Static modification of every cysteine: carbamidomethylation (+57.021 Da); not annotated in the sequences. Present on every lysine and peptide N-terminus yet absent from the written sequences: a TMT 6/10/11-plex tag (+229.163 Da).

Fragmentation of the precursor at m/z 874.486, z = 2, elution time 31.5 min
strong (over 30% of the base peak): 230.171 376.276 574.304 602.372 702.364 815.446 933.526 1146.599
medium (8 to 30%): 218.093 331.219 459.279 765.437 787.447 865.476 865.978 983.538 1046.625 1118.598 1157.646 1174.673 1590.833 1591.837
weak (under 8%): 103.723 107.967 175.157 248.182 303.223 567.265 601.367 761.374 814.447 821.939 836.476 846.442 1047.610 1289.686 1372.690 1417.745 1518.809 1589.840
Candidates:
* TQDQLPAYPEK (0.99)
Matched intensity: 82% | Backbone bonds with an ion: 9 of 10 | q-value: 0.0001 | From protein: Trafficking protein particle complex subunit 8 (Trappc8, F1M9W9) | Precursor neutral mass: 1746.957 Da
Fragment assignments: 933.526 (y6) | 602.372 (y3) | 815.446 (b5) | 574.304 (b3) | 702.364 (b4) | 230.171 (tag ion) | 376.276 (y1) | 1146.599 (b8) | 865.978 (prec-17(2+)) | 765.437 (y4) | 983.538 (b7) | 331.219 (b1) | 865.476 (prec-18(2+)) | 1174.673 (y8) | 459.279 (b2) | 1157.646 (y8-17) | 1289.686 (y9) | 836.476 (y5) | 1372.690 (b10) | 303.223 (a1) | 1417.745 (y10)

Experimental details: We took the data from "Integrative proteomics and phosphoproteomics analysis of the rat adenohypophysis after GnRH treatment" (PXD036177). Origin (species): Rattus norvegicus. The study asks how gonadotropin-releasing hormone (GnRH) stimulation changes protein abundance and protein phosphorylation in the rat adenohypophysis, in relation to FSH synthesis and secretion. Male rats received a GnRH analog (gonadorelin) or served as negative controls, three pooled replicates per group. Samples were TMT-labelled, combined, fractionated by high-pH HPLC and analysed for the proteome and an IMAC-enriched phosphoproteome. Proteolytic enzyme: trypsin. Data were collected with HCD fragmentation on Q Exactive HF.